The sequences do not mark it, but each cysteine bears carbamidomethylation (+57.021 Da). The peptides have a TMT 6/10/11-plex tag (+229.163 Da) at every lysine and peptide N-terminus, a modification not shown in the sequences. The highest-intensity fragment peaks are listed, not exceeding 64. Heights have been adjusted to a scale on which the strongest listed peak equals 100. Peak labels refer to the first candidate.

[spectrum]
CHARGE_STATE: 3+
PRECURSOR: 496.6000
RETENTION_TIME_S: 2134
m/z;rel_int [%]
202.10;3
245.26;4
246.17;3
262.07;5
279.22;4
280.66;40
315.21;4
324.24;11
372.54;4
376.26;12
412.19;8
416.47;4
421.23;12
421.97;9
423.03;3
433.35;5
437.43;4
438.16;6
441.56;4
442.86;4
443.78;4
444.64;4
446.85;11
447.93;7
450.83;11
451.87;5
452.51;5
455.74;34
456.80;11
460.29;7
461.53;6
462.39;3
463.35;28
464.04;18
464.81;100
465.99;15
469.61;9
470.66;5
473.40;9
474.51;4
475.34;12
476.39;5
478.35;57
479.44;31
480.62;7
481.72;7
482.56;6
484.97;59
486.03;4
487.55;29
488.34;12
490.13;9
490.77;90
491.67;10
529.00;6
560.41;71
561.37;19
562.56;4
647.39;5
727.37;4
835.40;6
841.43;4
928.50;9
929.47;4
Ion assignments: 376.26 y1, 463.35 y2, 560.41 y3, 280.66 y3^2, 647.39 y4, 324.24 y4^2, 475.34 y7^2, 727.37 b5, 841.43 b6, 421.23 b6^2, 928.50 b7, 464.81 b7^2, 412.19 b6-18^2, 455.74 b7-18^2, 490.77 p-18^3, 929.47 b7 M+1
Peptide matches:
1) HDGTSNSPSK (99%)
PTMs: only the fixed ones; Formula: C56[13C]8H104N16[15N]2O22; From protein: Zinc finger protein 800 (ZNF800, Q2TB10); Residues: 589-598; Protein's organism: Homo sapiens; Precursor neutral mass: 1486.778 Da; Stretches of unproven order: H1-G3, T4-S5

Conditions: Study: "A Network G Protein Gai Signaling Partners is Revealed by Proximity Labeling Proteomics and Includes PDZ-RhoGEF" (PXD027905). Species of origin: Homo sapiens. The protease here was trypsin. Data were collected with CID fragmentation on Orbitrap Fusion. MS2 resolution: low (0.5 m/z tolerance).